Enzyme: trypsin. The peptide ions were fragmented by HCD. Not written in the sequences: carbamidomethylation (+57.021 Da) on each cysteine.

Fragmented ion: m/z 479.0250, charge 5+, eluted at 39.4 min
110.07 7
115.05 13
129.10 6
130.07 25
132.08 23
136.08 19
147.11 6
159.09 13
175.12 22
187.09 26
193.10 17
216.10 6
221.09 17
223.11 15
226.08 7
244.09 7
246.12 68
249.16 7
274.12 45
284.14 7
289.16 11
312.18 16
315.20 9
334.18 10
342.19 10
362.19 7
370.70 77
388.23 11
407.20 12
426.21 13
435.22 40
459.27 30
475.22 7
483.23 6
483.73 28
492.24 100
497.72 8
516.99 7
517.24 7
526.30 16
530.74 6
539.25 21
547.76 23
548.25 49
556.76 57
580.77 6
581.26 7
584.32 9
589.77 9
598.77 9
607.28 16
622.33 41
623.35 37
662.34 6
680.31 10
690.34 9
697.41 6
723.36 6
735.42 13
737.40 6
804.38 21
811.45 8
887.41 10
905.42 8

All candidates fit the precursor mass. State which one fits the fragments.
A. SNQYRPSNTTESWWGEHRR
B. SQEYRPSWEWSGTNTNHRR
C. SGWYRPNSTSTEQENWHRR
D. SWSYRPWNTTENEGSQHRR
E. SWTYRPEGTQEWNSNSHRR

D: SWSYRPWNTTENEGSQHRR.

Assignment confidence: 99%
Fragment assignments: y1 175.12 | y5^2 342.19 | y6^2 370.70 | y7^2 435.22 | y8^2 492.24 | y9^2 556.76 | y10^2 607.28 | b2 274.12 | b5 680.31 | b8^2 539.25 | b9^2 589.77 | y6-17 723.36 | y6-17^2 362.19 | y7-18^2 426.21 | y8-18^2 483.23 | y8-17^2 483.73 | y9-18^2 547.76 | y9-17^2 548.25 | y10-17^2 598.77 | b8-17^2 530.74 | b9-18^2 580.77 | a2 246.12 | internal NT 216.10 | internal EN-18 226.08 | internal EN 244.09 | internal PW 284.14 | internal SYR 407.20 | imm(H) 110.07 | imm(Y) 136.08 | imm(W) 159.09